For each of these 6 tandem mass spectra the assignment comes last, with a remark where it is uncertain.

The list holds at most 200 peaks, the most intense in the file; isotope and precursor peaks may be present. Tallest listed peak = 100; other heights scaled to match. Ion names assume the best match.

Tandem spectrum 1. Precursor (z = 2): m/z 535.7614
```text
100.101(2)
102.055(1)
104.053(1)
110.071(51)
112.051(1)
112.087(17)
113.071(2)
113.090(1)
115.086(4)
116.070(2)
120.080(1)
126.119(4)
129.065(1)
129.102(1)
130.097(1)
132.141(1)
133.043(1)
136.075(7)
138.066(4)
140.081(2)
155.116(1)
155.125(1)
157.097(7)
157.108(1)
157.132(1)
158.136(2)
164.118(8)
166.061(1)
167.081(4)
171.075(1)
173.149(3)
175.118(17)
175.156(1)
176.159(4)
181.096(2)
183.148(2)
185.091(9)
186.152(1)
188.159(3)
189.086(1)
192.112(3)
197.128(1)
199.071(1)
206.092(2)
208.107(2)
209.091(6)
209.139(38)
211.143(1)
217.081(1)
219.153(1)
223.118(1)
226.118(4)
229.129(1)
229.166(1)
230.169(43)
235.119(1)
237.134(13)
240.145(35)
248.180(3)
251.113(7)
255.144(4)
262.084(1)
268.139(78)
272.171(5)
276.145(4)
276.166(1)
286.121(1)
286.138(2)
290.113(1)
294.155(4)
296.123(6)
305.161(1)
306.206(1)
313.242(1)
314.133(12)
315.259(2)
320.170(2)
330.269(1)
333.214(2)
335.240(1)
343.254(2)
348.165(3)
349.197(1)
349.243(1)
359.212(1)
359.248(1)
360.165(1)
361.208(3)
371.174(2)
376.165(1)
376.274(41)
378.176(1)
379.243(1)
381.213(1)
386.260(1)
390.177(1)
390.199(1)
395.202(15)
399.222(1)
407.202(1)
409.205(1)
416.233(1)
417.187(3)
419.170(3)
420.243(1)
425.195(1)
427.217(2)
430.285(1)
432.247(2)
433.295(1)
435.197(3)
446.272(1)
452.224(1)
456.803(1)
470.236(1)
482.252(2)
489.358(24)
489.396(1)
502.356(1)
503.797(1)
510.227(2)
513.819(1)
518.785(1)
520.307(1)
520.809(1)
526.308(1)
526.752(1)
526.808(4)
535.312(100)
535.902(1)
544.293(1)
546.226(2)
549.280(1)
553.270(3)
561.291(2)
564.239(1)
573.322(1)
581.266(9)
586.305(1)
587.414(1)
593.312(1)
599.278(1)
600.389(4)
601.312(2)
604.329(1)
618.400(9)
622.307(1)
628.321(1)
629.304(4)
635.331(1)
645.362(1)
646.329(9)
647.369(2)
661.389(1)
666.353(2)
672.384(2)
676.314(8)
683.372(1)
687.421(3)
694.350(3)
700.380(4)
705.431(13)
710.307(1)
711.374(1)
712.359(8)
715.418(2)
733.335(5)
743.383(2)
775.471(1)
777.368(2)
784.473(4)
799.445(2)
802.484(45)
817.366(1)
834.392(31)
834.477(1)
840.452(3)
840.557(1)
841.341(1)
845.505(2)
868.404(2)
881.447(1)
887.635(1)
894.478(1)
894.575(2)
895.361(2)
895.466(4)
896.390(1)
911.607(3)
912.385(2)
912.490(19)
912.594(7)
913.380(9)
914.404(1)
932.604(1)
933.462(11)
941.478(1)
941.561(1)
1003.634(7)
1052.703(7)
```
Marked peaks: 175.118 y_1+ +R | 395.202 y_3+ +GY | 510.227 y_4+ +D | 710.307 y_6+ +AE | 361.208 b_1+ +(tmt)-M | 432.247 b_2+ +A | 561.291 b_3+ +E | 676.314 b_4+ +D | 733.335 b_5+ +G | 896.390 b_6+ +Y | 157.108 y_1-H2O+ | 320.170 y_2-H2O+ | 378.176 y_3-NH3+ | 333.214 a_1+ | 868.404 a_6+ | 526.752 prec-H2O++ | 102.055 Imm-E | 104.053 Imm-M | 112.087 Imm-R-NH3 | 136.075 Imm-Y | 230.169 intact tag | 126.119 reporter | 113.090 Imm-R-NH3 13C
Assignment: (tmt)-MAEDGYR - moderate, 80%
Neutral mass: 1069.508 Da

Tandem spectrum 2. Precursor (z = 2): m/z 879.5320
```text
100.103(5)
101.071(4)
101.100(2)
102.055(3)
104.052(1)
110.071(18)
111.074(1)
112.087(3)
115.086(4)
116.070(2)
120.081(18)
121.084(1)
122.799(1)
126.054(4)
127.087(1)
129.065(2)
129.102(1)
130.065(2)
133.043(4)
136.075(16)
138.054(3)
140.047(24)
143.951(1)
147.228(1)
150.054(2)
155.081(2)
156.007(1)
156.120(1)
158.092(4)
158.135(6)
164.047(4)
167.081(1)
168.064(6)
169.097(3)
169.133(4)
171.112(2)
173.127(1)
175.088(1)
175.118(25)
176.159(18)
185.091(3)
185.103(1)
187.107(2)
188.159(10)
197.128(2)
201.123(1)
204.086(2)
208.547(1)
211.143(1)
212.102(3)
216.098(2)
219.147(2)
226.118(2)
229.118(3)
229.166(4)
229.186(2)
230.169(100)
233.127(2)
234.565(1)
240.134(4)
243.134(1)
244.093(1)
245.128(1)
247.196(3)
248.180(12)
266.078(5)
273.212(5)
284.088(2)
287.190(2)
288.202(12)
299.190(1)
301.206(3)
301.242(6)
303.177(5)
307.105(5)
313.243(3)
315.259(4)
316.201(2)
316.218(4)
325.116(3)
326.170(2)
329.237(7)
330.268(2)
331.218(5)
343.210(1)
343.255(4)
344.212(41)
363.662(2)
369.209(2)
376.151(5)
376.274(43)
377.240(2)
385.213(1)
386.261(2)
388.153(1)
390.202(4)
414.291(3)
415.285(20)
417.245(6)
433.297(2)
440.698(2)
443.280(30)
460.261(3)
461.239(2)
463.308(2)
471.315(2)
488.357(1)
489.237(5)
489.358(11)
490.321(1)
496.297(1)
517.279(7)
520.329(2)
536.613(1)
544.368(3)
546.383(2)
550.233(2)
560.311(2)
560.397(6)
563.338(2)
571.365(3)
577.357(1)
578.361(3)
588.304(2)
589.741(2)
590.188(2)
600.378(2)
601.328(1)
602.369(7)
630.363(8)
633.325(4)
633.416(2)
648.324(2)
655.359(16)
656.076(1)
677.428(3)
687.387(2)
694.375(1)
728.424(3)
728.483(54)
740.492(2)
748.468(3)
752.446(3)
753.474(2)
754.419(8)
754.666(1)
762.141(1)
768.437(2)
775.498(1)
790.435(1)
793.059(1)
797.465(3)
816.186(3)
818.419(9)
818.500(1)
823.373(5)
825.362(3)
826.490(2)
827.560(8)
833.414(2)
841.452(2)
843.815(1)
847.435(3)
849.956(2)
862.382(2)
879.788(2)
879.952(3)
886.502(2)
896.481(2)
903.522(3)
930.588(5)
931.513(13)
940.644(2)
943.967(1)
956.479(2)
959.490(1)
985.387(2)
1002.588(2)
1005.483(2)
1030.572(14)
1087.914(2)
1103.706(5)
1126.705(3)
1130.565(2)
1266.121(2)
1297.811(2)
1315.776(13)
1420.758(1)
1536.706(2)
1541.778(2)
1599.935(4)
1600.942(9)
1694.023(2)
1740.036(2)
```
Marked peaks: nothing assigned
Assignment: unassigned
Neutral mass: 1757.049 Da

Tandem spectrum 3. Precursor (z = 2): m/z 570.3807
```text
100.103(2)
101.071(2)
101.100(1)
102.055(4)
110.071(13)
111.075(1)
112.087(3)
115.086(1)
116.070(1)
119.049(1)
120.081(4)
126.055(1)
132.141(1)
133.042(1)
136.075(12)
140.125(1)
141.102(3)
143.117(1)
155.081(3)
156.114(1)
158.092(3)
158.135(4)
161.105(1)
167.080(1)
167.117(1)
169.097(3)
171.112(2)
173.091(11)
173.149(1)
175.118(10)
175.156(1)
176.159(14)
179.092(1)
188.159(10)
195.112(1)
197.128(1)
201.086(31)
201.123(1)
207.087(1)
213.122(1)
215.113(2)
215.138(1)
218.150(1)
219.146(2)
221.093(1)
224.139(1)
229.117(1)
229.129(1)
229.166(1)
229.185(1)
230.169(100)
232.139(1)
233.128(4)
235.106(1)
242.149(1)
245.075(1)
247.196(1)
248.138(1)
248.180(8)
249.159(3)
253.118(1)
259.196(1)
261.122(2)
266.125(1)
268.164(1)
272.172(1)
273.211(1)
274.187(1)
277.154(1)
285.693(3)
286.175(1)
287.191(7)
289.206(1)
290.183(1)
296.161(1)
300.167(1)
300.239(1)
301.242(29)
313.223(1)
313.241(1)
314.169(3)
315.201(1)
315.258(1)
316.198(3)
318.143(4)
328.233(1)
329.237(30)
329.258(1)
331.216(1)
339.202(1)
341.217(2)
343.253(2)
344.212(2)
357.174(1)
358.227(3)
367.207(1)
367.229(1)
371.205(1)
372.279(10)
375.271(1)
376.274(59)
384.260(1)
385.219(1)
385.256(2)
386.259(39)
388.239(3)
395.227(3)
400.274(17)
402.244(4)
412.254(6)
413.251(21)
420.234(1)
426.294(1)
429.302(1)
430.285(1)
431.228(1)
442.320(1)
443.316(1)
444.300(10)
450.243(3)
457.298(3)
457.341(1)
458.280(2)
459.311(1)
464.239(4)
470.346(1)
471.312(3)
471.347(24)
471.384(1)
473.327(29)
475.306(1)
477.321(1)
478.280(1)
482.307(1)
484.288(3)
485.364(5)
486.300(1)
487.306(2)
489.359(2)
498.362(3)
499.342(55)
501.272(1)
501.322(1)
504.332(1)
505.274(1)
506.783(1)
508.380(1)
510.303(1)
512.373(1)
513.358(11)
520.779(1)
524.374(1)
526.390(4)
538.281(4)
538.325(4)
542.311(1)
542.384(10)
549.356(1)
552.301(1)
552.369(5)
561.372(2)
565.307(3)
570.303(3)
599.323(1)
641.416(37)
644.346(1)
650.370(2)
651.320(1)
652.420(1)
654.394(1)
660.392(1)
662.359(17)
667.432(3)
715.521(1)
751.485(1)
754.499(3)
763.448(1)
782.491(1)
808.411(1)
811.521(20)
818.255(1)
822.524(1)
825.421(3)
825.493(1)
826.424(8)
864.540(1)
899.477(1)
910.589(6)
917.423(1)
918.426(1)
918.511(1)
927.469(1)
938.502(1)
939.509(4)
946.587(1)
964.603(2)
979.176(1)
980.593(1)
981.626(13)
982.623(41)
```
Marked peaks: nothing assigned
Assignment: no peptide assigned
Neutral mass: 1138.747 Da

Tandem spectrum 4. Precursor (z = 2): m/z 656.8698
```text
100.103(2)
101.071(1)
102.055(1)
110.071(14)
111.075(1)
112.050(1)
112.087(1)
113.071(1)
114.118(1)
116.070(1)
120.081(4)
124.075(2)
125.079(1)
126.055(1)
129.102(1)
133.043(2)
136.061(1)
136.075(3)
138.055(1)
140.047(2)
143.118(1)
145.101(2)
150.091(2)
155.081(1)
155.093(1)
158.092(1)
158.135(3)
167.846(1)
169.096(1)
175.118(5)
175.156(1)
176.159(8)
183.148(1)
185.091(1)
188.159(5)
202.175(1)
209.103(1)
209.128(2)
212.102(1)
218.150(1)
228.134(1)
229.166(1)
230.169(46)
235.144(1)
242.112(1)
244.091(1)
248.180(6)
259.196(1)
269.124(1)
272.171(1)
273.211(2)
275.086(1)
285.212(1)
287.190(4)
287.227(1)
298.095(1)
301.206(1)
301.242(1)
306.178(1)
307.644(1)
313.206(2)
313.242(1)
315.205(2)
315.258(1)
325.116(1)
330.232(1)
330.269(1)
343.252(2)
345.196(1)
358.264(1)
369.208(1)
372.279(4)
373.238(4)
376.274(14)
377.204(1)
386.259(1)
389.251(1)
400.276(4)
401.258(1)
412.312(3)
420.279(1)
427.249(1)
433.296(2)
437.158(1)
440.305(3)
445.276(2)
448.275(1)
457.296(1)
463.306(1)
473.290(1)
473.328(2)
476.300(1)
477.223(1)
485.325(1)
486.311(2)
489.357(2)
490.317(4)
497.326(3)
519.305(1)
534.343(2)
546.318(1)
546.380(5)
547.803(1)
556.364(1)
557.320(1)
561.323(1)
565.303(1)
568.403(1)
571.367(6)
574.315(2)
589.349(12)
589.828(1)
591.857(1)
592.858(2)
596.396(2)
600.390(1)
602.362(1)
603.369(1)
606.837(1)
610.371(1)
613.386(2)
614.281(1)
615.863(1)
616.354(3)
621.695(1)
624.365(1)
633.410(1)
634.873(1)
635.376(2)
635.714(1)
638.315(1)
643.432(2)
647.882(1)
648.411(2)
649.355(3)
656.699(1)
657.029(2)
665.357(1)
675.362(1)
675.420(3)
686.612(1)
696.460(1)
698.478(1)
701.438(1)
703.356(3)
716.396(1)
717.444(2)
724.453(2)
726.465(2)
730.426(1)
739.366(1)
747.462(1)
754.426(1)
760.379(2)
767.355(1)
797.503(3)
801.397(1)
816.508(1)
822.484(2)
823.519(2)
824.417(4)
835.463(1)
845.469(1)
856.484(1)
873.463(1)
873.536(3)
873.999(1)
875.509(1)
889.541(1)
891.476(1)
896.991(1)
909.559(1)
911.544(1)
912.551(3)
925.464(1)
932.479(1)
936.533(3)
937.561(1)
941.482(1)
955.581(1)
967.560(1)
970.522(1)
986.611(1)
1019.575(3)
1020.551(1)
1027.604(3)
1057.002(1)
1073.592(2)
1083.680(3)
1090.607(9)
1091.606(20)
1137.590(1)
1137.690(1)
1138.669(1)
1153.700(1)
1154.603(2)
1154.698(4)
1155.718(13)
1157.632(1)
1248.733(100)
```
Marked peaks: 376.274 y_1+ +K(tmt) | 489.357 y_2+ +L | 546.380 y_3+ +G | 675.420 y_4+ +E | 822.484 y_5+ +F | 936.533 y_6+ +N | 377.204 b_1+ +(tmt)-M(ox) | 638.315 b_3+ +NF | 767.355 b_4+ +E | 358.264 y_1-H2O+ | 427.249 b_2-CH4SO+ | 574.315 b_3-CH4SO+ | 703.356 b_4-CH4SO+ | 760.379 b_5-CH4SO+ | 873.463 b_6-CH4SO+ | 739.366 a_4+ | 102.055 Imm-E | 120.081 Imm-F | 230.169 intact tag
Assignment: (tmt)-M(ox)NFEGLK(tmt) - high, 90%
Backbone bonds with an ion: 6 of 6
Neutral mass: 1311.725 Da

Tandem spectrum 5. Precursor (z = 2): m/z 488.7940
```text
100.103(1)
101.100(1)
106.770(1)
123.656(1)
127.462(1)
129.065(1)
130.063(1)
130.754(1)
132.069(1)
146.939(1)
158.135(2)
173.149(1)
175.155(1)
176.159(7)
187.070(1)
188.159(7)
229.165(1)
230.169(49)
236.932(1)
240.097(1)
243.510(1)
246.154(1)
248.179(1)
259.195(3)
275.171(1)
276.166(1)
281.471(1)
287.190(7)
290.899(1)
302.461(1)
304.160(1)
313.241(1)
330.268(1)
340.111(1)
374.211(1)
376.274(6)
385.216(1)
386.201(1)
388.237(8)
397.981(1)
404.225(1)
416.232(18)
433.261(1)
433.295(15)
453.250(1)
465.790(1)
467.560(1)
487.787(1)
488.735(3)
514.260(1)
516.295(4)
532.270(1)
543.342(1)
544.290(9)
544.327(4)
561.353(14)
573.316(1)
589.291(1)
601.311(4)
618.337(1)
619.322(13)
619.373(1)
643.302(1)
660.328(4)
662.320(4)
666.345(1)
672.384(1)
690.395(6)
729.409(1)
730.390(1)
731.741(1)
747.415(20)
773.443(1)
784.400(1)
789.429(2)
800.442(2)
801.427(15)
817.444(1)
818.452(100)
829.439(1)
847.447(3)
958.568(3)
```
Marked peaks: nothing assigned
Assignment: not identified
Neutral mass: 975.573 Da

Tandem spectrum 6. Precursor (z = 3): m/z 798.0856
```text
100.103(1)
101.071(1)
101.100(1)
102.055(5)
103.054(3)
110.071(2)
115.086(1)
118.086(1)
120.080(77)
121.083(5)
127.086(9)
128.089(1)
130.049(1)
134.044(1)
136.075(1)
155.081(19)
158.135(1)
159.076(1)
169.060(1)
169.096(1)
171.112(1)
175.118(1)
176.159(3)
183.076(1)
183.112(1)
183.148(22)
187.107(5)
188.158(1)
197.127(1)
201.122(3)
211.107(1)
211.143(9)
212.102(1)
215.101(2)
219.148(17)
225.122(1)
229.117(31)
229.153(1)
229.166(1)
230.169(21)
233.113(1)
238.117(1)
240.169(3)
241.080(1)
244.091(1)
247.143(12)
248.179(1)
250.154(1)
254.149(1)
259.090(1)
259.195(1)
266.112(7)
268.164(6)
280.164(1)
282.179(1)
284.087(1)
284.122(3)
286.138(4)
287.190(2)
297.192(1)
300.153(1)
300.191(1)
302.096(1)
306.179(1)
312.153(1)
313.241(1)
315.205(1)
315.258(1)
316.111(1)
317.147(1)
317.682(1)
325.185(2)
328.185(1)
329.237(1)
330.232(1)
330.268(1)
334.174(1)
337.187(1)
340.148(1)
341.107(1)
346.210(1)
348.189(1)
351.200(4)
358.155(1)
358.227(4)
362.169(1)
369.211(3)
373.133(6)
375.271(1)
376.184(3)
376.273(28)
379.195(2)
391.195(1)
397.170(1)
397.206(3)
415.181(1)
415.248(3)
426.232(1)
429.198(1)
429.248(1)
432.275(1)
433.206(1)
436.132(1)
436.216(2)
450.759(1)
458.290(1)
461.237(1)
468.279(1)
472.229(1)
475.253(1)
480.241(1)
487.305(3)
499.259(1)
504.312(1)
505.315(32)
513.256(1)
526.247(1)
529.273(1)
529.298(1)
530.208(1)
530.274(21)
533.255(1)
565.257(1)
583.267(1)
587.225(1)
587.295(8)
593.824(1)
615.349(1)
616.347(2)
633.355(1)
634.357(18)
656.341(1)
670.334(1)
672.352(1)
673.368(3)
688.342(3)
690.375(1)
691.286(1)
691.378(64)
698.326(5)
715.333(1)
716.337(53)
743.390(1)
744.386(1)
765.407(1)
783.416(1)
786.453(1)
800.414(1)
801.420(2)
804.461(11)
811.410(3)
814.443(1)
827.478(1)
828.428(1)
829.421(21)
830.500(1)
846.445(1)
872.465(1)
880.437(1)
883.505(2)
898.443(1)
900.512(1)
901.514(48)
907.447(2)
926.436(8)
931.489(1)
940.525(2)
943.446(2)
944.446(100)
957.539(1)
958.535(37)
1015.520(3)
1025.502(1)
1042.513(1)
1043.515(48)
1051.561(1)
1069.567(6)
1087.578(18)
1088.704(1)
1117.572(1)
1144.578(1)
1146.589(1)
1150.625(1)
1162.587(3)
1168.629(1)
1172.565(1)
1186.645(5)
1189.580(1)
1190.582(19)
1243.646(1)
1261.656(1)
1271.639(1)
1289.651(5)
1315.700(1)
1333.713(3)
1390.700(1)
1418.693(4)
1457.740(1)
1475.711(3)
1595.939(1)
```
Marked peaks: nothing assigned
Assignment: no peptide assigned
Neutral mass: 2391.235 Da

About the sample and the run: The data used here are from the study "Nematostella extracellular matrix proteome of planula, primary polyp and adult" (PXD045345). The sample derives from Nematostella vectensis. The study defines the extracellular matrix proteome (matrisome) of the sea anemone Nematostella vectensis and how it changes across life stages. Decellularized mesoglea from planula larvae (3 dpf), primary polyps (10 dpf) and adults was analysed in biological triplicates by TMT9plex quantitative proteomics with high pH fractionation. Peptides were generated by digestion with trypsin. Acquired on Q Exactive.